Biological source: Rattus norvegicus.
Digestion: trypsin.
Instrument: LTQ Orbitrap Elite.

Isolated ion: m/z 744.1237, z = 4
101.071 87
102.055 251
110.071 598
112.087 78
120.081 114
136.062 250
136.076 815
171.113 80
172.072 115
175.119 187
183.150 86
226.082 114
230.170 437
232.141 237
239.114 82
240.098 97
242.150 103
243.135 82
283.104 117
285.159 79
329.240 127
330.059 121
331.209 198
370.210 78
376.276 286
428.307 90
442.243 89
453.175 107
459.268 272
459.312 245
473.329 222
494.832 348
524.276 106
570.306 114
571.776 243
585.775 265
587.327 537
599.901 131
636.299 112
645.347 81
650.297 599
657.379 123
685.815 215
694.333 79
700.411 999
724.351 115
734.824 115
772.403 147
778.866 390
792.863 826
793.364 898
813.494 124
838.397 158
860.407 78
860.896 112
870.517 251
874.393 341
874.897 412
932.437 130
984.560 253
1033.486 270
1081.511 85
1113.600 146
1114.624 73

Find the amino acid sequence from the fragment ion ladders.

A neutral mass of 2972.466 Da follows from the precursor at m/z 744.1237 with charge 4+.

For the y series, read from the C-terminus and start from water plus a proton (19.018):
y1 175.119: +156.101 = R
y2 232.141: +57.022 = G
y3 331.209: +99.068 = V
y4 459.268: +128.059 = Q
y5 587.327: +128.059 = Q
y6 700.411: +113.084 = L/I
y7 813.494: +113.083 = L/I
y8 870.517: +57.023 = G
y9 984.560: +114.043 = N
y10 1113.600: +129.040 = E
From: last y ion; to: whole peptide (MH+); difference: 1859.87 = a stretch of undetermined residues

Start at 1.007 (a proton) and follow the b series from the N-terminus:
b1 329.240: +328.233 = V with the terminal +229.16
b2 428.307: +99.067 = V
b4 657.379: +229.072 = a gap, perhaps D + N
b5 772.403: +115.024 = D
b6 932.437: +160.034 = C(+57.02)
b7 1033.486: +101.049 = T

Across the two ladders, b 1033.486 to the complement of y 1113.600: 827.39 = a stretch of undetermined residues

Putting the steps together: (tmt)-VV[gap 229.072]DC(cam)T[gap 827.39]ENGLLQQVGR. This is not a full sequence. L is written for L/I.

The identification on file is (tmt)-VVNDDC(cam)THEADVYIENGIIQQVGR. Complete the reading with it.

- ND: calculated 229.070, observed 229.072
- HEADVYI: calculated 827.381, observed 827.39
The peptide's calculated mass is 2972.450 Da.

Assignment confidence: 99%
Peak assignments: 700.411 [y6]; 793.364 [b12 2+ M+1]; 792.863 [b12 2+]; 136.076 [immonium Y]; 650.297 [b9 2+]; 110.071 [immonium H]; 587.327 [y5]; 230.170 [whole tag]; 874.897 [b13 2+ M+1]; 874.393 [b13 2+]; 459.268 [y4]; 1033.486 [b7]; 585.775 [b8 2+]; 984.560 [y9]; 102.055 [immonium E]; 870.517 [y8]; 232.141 [y2]; 685.815 [b10 2+]; 331.209 [y3]; 175.119 [y1]; 772.403 [b5]; 1113.600 [y10]; 932.437 [b6]; 329.240 [b1]; 813.494 [y7]; 657.379 [b4]; 172.072 [internal NG]; 570.306 [y5-NH3]; 453.175 [internal HEAD]; 242.150 [internal IQ]; 428.307 [b2]; 442.243 [y4-NH3]; 101.071 [immonium Q]; 243.135 [internal IE]; 239.114 [internal TH]; 171.113 [internal GI]; 112.087 [immonium R-NH3]; 370.210 [internal IQQ]